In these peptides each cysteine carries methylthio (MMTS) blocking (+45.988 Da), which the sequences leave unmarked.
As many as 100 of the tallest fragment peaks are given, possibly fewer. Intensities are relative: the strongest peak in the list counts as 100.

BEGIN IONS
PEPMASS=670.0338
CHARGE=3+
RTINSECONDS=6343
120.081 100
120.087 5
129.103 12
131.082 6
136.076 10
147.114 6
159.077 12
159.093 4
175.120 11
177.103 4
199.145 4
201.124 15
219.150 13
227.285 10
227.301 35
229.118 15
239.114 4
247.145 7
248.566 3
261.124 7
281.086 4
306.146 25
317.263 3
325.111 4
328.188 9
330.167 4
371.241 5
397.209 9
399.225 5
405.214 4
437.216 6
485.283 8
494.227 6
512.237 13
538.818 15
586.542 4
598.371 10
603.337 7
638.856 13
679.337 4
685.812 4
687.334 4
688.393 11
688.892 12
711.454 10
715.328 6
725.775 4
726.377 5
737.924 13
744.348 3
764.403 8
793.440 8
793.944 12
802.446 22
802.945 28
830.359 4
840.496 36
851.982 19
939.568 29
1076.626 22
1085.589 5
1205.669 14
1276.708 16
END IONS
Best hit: TGFVEVVAEHVEILNPVR 0.99
Formula: C91H146N24O27
Theoretical neutral mass: 2007.0789 Da
Error: +0.3 ppm
Intensity explained: 74%
Bond coverage: 15 of 17
Order taken from the database: T1-G2, P16-V17
Peaks accounted for: 120.081 = immonium F, 131.082 = a_2, 159.077 = b_2, 175.120 = y_1, 199.145 = int(VV), 201.124 = int(VE-CO), 219.150 = int(FV-CO), 229.118 = int(VE), 247.145 = int(FV), 306.146 = b_3, 328.188 = int(VEV), 371.241 = y_3, 399.225 = int(EVVA), 405.214 = b_4, 437.216 = int(VAEH), 485.283 = y_4, 538.818 = y_9 2+, 598.371 = y_5, 603.337 = y_10 2+, 638.856 = y_11 2+, 688.393 = y_12 2+, 688.892 = y_12 2+ isotope, 711.454 = y_6, 737.924 = y_13 2+, 793.440 = y_14-H2O 2+, 793.944 = y_14-H2O 2+ isotope, 802.446 = y_14 2+, 802.945 = y_14 2+ isotope, 840.496 = y_7, 851.982 = y_15 2+, 939.568 = y_8, 1076.626 = y_9, 1205.669 = y_10, 1276.708 = y_11

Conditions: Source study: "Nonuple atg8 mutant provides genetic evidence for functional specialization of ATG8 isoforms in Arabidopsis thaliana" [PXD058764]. The origin of the sample is Arabidopsis thaliana. Conditions of this sample: strain: Col-0; material: seedlings, 7-day-old; extract: streptavidin pull-down of biotinylated proteins, on-bead trypsin digest. Proteolytic enzyme: trypsin. The fragmentation method was HCD, and the measurements were made on Orbitrap Exploris 480.